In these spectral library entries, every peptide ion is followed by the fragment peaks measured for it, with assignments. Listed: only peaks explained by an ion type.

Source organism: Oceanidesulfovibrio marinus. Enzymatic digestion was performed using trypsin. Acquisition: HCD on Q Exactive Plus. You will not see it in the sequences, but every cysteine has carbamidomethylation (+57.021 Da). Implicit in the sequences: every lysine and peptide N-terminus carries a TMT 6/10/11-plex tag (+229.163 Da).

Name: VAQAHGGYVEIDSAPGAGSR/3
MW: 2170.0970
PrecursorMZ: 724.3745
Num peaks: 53
110.071 473 Imm-H
136.075 68 Imm-Y
175.119 107 y1
195.088 28 int(HG)
226.119 22 int(APG)
229.118 36 int(VE)
230.170 110 tag ion
252.109 20 int(HGG)
272.645 43 y6++
278.114 50 int(GGY)
319.172 24 y3
329.239 52 b1
368.718 311 b5++
377.183 28 int(GGYV)
397.229 374 b6++
400.275 34 b2
425.739 850 b7++
447.231 54 y5
498.267 24 b8-H2O++
500.339 22 a3
507.271 999 b8++
526.273 29 y6-H2O
527.259 58 y6-NH3
528.334 189 b3
544.283 484 y6
547.800 18 b9-H2O++
556.805 399 b9++
571.376 49 a4
599.371 458 b4
612.818 26 b10-NH3++
615.321 118 y7
621.327 650 b10++
677.870 119 b11++
702.352 471 y8
718.369 51 precursor-H2O+++
735.381 193 b12++
769.893 118 b13-H2O++
777.872 21 y16-H2O++
778.899 40 b13++
779.401 43 b13++ 13C
786.872 22 y16++
805.411 49 b14-H2O++
817.379 444 y9
930.464 299 y10
1013.532 31 b8
1041.495 37 y11-H2O
1059.505 434 y11
1140.562 18 y12-H2O
1158.575 189 y12
1241.640 24 b10
1321.637 45 y13
1378.658 42 y14
1435.680 135 y15
Conf.: 99%

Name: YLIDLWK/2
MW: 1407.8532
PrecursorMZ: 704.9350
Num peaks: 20
136.075 227 Imm-Y
159.091 95 Imm-W
230.170 999 tag ion
365.238 159 a1
376.275 692 y1
393.233 473 b1
478.322 59 a2
506.317 431 b2
562.354 243 y2
591.406 53 a3
619.401 217 b3
675.439 529 y3
695.921 40 precursor-H2O++
734.428 615 b4
790.465 292 y4
847.514 197 b5
903.550 202 y5
1005.596 32 a6
1016.633 154 y6
1033.593 65 b6
Conf.: 99%

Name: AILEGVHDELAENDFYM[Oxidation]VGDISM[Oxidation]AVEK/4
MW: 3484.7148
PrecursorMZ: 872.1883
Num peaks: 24
120.081 186 Imm-F
136.076 300 Imm-Y
230.170 101 tag ion
376.275 999 y1
505.317 458 y2
532.800 58 b8++
597.320 156 b9++
604.386 266 y3
653.864 161 b10++
675.424 213 y4
689.381 109 b11++
753.905 118 b12++
758.460 44 y5-CH4SO
810.922 69 b13++
812.507 55 b6
822.459 77 y5
845.491 104 y6-CH4SO
868.437 365 b14++
909.491 155 y6
941.972 270 b15++
1023.500 120 b16++
1097.022 79 b17++
1194.622 41 y9
1232.581 45 b20++
Conf.: 99%

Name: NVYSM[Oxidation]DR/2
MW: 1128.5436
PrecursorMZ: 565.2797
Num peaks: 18
112.087 18 Imm-R-NH3
158.092 23 y1-NH3
175.119 180 y1
230.170 47 tag ion
273.119 17 y2-NH3
316.217 13 a1
344.211 29 b1
415.285 36 a2
443.282 31 b2
533.279 999 precursor-CH4SO++
556.768 15 precursor-NH3++
578.349 10 a3
606.346 33 b3
623.277 13 y5-CH4SO
693.377 26 b4
722.345 11 y6-CH4SO
891.440 43 b6-CH4SO
955.433 11 b6
Conf.: 99%